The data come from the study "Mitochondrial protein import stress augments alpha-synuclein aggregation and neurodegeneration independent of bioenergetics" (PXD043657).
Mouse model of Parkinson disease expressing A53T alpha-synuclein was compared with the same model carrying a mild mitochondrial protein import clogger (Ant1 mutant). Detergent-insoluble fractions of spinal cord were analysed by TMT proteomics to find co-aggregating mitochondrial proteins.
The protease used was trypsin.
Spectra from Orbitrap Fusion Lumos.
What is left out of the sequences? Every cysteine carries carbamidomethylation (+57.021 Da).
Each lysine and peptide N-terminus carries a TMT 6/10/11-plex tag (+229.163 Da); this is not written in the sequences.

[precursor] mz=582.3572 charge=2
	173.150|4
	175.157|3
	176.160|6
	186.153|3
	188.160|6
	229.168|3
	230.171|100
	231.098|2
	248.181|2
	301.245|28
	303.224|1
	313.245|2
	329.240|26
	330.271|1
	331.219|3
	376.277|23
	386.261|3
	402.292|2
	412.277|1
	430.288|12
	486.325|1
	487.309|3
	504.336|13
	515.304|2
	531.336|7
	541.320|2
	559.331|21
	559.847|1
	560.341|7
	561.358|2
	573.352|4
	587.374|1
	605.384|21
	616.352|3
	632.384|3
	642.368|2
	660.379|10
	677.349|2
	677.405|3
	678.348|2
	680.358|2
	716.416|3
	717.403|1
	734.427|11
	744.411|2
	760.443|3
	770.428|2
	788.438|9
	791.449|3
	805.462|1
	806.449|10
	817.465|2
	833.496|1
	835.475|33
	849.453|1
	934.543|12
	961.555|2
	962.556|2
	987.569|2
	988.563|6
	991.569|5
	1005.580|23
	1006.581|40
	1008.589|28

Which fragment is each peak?
230.171	whole tag
303.224	a1
331.219	b1
376.277	y1
402.292	a2
412.277	b2-H2O
430.288	b2
531.336	a3
541.320	b3-H2O
559.331	b3
573.352	precursor-H2O^2+
587.374	y4-H2O
605.384	y4
616.352	b4
716.416	y5-H2O
717.403	b5
734.427	y5
760.443	a6
770.428	b6-H2O
788.438	b6
833.496	y6

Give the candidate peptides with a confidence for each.
1. TVEGTAK	very high

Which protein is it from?
Sodium/calcium exchanger 3 (Slc8a3, S4R2P9), residues 568 to 574.

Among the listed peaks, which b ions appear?
b1, b2, b3, b4, b5 and b6.